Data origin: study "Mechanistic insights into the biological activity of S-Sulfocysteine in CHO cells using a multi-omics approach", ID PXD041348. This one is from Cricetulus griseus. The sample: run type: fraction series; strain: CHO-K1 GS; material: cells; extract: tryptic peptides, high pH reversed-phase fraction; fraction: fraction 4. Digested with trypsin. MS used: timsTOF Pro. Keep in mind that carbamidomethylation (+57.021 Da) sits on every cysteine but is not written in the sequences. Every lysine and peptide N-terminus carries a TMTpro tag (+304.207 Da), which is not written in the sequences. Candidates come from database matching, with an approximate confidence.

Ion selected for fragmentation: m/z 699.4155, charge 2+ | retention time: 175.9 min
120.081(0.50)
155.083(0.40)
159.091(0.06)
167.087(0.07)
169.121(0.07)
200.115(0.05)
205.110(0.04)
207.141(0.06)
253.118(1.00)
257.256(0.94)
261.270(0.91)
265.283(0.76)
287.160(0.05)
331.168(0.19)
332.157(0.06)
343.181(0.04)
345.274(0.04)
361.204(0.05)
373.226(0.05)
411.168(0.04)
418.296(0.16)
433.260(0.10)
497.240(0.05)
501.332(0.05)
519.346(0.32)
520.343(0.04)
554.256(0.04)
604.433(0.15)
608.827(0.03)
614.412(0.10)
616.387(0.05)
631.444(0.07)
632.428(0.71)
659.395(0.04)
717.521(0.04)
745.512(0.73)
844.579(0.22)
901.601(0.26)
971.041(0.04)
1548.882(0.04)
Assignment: LTIIVGPFSF, fairly high
Mods: only the fixed ones
Chemical formula: C63[13C]7H109N11[15N]2O16
Precursor mass error: -9.0 ppm
Cleavages seen: 7 of 9
Taxon: Cricetulus griseus
Residues whose order the peaks leave open: P7-F8, S9-F10
Fragment ions: 120.081 (imm. F) | 253.118 (y2) | 332.157 (internal-PFS) | 418.296 (b1) | 497.240 (y4) | 501.332 (b2-H2O) | 519.346 (b2) | 554.256 (y5) | 604.433 (a3) | 614.412 (b3-H2O) | 632.428 (b3) | 717.521 (a4) | 745.512 (b4) | 844.579 (b5) | 901.601 (b6)